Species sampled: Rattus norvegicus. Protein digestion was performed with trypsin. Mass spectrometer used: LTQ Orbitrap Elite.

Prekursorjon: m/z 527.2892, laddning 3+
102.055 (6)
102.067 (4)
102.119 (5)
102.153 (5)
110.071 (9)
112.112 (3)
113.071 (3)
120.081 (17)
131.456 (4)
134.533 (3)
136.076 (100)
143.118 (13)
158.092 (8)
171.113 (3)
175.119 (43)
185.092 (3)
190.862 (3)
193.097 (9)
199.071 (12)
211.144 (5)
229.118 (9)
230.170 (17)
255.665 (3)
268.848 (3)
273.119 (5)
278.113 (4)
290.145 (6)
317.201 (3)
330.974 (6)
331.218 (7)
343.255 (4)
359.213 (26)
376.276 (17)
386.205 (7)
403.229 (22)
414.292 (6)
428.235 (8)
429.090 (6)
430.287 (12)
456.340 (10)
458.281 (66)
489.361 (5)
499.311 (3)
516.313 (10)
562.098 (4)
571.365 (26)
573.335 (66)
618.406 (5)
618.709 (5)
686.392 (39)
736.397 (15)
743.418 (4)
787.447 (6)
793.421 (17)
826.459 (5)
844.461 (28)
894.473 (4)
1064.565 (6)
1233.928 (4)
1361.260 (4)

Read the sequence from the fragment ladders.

The uncharged mass of the precursor at m/z 527.2892 (3+) is 1578.846 Da.

Reading the y ions from the C-terminus, with water plus a proton (19.018) as the start:
y1 175.119: +156.101 = R
y2 290.145: +115.026 = D
y3 403.229: +113.084 = L/I
y4 516.313: +113.084 = L/I
y5 573.335: +57.022 = G
y6 736.397: +163.062 = Y
y7 793.421: +57.024 = G
y8 894.473: +101.052 = T
MH+ minus the last y ion: 685.38 = a gap that this step does not resolve

Reading from the N-terminal end, the b series starts at a proton (1.007):
b1 359.213: +358.206 = E with the terminal +229.16
b2 458.281: +99.068 = V
b3 571.365: +113.084 = L/I
b4 686.392: +115.027 = D
b5 787.447: +101.055 = T
b6 844.461: +57.014 = G

Calculated mass 1578.846 Da; matched peptide [TMT6plex]-EVIDTGYGILDR. Note that the steps do not separate L from I.

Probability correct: 0.99
Matched peaks:
102.055 → immonium E
136.076 → immonium Y
143.118 → internal GI-CO
158.092 → y1-NH3
171.113 → internal GI
175.119 → y1
229.118 → internal ID
230.170 → whole tag
273.119 → y2-NH3
278.113 → internal GYG
290.145 → y2
331.218 → a1
359.213 → b1
386.205 → y3-NH3
403.229 → y3
430.287 → a2
458.281 → b2
516.313 → y4
571.365 → b3
573.335 → y5
686.392 → b4
736.397 → y6
787.447 → b5
793.421 → y7
844.461 → b6
894.473 → y8